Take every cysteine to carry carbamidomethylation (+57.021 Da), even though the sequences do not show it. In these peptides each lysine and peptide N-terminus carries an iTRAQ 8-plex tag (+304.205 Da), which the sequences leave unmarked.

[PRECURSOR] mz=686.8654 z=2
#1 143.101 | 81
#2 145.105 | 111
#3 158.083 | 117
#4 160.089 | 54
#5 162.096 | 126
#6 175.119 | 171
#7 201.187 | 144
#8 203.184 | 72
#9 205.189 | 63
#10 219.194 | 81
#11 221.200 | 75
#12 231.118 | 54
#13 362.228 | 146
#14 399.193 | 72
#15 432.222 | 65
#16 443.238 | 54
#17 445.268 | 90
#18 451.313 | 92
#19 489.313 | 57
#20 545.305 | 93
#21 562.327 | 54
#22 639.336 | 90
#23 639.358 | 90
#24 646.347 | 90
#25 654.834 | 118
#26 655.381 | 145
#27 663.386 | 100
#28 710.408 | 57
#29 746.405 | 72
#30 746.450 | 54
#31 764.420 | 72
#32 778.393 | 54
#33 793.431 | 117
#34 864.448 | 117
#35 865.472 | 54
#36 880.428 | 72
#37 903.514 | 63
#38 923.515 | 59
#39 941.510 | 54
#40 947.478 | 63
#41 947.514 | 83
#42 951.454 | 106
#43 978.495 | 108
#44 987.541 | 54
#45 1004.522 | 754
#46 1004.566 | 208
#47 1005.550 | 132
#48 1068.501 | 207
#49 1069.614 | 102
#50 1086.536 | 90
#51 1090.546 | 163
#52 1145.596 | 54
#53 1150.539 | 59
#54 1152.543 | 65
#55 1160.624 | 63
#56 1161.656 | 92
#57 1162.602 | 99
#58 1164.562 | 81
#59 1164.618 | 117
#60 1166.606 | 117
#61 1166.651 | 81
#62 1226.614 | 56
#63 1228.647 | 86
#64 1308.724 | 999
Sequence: GM(ox)AFTLQER, very likely, 90%
Calculated monoisotopic mass: 1371.7123 Da
Mass error: +2.8 ppm
Cleavages seen: 7 of 8
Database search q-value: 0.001
Protein match: Malic enzyme (ME2, A0ABI7XCF1)
Position in protein: 37-45
Stretches of unproven order: Q7-E8
Interpreted peaks: {"175.119": "y1", "362.228": "b1", "432.222": "y3", "445.268": "b2-CH4SO", "545.305": "y4", "646.347": "y5", "764.420": "b5-CH4SO", "793.431": "y6", "864.448": "y7", "941.510": "b6"}

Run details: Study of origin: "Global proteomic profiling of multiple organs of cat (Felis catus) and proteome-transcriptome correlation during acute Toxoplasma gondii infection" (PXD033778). The sample was taken from Felis catus. Sample conditions: time: 7 days post-infection. Proteins were proteolysed with trypsin. Measured on TripleTOF 5600.